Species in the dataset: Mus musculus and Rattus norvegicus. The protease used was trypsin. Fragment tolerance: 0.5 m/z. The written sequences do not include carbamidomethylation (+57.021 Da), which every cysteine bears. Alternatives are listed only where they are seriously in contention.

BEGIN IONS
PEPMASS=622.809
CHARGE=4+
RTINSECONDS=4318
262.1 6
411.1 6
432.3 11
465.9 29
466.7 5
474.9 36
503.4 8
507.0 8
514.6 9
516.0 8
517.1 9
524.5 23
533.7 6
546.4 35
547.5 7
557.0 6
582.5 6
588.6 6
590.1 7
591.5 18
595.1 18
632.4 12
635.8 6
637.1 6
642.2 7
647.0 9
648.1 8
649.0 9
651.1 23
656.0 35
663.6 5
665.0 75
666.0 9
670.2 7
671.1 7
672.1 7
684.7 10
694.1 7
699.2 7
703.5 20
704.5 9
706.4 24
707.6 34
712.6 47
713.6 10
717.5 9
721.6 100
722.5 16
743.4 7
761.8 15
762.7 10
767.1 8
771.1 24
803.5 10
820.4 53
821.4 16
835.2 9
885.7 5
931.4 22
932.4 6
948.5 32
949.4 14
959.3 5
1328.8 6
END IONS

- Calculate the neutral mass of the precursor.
  2487.207 Da. Working: subtract the proton mass 1.00728 from the m/z, then multiply by 4.

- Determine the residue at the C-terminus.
  The residue is lysine (K).

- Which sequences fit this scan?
  TADQTSLHLVDFLVQNCGNLDK, 99%

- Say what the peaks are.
  262.1 -> y2, 546.4 -> y5, 706.4 -> y6, 820.4 -> y7, 948.5 -> y8, 474.9 -> y8++, 524.5 -> y9++, 517.1 -> b5, 717.5 -> b7, 1328.8 -> b12, 665.0 -> b12++, 721.6 -> b13++, 771.1 -> b14++, 835.2 -> b15++, 931.4 -> y8-NH3, 582.5 -> b11-H2O++, 656.0 -> b12-H2O++, 591.5 -> b11++ or y15+++, 761.8 -> y13++ or b14-H2O++, 547.5 -> y5 isotope, 821.4 -> y7 isotope, 932.4 -> y8-NH3 isotope, 949.4 -> y8 isotope